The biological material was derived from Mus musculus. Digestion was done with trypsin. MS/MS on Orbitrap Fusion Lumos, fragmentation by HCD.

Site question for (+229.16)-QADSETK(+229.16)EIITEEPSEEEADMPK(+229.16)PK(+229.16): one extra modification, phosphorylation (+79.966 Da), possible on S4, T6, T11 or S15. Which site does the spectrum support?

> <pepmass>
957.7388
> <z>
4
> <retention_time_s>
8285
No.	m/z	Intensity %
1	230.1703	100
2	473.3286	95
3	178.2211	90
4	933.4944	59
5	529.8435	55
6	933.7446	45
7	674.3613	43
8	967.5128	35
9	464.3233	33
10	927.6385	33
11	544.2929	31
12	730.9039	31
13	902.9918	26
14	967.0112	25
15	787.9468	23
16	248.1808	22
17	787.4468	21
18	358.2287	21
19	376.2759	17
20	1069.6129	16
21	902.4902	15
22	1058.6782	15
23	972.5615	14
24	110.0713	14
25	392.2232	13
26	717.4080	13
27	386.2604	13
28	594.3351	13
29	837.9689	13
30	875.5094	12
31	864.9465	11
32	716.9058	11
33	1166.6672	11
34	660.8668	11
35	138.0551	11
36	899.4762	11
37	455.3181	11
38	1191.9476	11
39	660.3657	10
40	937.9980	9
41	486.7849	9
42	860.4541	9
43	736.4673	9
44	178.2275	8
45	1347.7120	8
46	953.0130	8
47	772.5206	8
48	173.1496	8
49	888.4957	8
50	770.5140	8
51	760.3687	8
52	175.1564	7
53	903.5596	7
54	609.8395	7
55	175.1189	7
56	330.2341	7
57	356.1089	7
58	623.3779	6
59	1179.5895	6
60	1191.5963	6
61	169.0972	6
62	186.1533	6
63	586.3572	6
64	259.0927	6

The modification lies on S15, hence (+229.16)-QADSETK(+229.16)EIITEEPS(+79.97)EEEADMPK(+229.16)PK(+229.16). Ion evidence (b(11)++ at 837.9689, b(12)++ at 902.4902 and b(13)++ at 967.0112) fits S15, not T11. Ion(s) b(8)++ at 674.3613, b(9)++ at 730.9039 and b(13)++ at 967.0112: match for S15, no match for T6. The site that agrees with b(8)++ at 674.3613, b(9)++ at 730.9039 and b(13)++ at 967.0112 is S15 and not S4.

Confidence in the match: confident
Peak identities:
376.2759	y(1)
473.3286	y(2)
927.6385	y(4)
464.3233	y(4)++
1058.6782	y(5)
529.8435	y(5)++
358.2287	b(1)
544.2929	b(3)
760.3687	b(5)
609.8395	b(7)++
1347.7120	b(8)
674.3613	b(8)++
730.9039	b(9)++
787.4468	b(10)++
837.9689	b(11)++
902.4902	b(12)++
967.0112	b(13)++
455.3181	y(2)-H2O
899.4762	y(12)-H3PO4++
330.2341	a(1)
586.3572	internal MPK(+229.16)
230.1703	tag ion
787.9468	b(10)++ isotope
902.9918	b(12)++ isotope
967.5128	b(13)++ isotope